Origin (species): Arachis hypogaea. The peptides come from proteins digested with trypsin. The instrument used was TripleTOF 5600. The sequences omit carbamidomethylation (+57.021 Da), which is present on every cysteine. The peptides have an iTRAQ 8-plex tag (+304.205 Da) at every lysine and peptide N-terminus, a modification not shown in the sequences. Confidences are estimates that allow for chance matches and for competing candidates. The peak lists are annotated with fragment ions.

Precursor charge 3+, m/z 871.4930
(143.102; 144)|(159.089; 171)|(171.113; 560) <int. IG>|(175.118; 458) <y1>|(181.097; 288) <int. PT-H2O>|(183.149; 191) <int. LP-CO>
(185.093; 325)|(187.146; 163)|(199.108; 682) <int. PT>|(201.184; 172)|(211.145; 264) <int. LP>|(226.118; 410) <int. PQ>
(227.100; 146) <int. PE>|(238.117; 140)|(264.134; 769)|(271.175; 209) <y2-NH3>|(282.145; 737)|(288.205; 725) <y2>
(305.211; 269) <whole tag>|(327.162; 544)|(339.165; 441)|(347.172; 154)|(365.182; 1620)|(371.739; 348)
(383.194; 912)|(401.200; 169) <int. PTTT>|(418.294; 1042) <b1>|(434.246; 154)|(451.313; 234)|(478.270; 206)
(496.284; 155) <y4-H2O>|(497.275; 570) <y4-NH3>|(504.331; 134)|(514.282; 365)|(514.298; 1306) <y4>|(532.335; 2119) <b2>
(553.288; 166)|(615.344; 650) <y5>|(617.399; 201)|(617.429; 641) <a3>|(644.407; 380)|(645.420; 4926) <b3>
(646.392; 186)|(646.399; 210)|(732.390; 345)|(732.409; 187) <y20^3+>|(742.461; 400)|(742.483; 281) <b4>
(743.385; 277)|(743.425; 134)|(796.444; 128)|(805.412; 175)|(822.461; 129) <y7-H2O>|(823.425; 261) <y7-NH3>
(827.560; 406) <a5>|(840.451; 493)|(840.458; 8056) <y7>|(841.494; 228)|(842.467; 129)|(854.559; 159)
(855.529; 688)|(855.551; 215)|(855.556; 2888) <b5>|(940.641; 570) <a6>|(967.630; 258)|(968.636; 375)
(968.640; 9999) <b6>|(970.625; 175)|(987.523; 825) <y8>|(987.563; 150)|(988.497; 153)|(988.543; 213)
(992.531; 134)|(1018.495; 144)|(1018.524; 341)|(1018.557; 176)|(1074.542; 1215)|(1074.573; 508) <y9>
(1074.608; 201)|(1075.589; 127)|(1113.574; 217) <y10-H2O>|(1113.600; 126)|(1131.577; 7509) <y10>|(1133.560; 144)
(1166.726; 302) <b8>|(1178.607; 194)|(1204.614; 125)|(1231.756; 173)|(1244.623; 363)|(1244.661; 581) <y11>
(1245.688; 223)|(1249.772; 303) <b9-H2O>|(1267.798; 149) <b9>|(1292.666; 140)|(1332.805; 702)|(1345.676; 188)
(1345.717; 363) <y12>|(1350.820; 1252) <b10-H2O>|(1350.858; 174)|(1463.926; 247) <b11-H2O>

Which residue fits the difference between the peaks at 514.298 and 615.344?
The difference is 101.046, which corresponds to threonine (T), residue mass 101.048.

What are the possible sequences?
- LNLPILPTTTIGSFPQTPELR, near certain